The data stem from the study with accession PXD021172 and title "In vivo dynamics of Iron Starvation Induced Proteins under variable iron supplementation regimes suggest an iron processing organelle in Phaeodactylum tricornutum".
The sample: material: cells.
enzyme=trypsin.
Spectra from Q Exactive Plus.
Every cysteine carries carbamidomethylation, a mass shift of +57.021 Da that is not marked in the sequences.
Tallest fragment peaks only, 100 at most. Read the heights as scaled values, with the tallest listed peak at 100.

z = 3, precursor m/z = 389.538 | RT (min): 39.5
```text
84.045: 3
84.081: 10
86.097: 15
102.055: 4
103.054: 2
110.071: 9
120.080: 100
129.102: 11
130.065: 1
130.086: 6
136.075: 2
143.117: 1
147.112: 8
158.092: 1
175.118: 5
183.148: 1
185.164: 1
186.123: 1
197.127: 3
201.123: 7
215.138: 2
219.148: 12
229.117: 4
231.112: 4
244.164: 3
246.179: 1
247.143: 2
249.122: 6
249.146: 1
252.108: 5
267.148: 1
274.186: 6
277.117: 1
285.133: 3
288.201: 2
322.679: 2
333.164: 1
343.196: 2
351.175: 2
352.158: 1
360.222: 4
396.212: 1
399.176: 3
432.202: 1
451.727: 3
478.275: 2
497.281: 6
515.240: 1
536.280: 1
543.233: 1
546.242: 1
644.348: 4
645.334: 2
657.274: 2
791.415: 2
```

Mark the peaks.
147.112 [y1], 246.179 [y2], 360.222 [y3], 497.281 [y4], 249.146 [y4^2], 644.348 [y5], 322.679 [y5^2], 791.415 [y6], 396.212 [y6^2], 247.143 [b2], 129.102 [y1-H2O], 130.086 [y1-NH3], 343.196 [y3-NH3], 451.727 [y7-H2O^2], 219.148 [a2], 201.123 [int(VE-CO)], 229.117 [int(VE)], 249.122 [int(EF-CO)], 252.108 [int(HN)], 277.117 [int(EF)], 285.133 [int(FH)], 351.175 [int(HNV)], 399.176 [int(FHN)], 432.202 [int(FFH)], 546.242 [int(FFHN)], 84.045 [imm(E-H2O)], 84.081 [imm(K-NH3)], 102.055 [imm(E)], 110.071 [imm(H)], 120.080 [imm(F)]

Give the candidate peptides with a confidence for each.
FVEFFHNVK
Probability: 0.99

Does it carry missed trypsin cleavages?
Count: 0.

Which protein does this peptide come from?
cysteine--tRNA ligase (PHATRDRAFT_26346, B7FUX6), residues 369 to 377.

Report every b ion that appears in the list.
b2.

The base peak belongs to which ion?
Peak m/z 120.080 -> imm(F): the immonium ion of phenylalanine.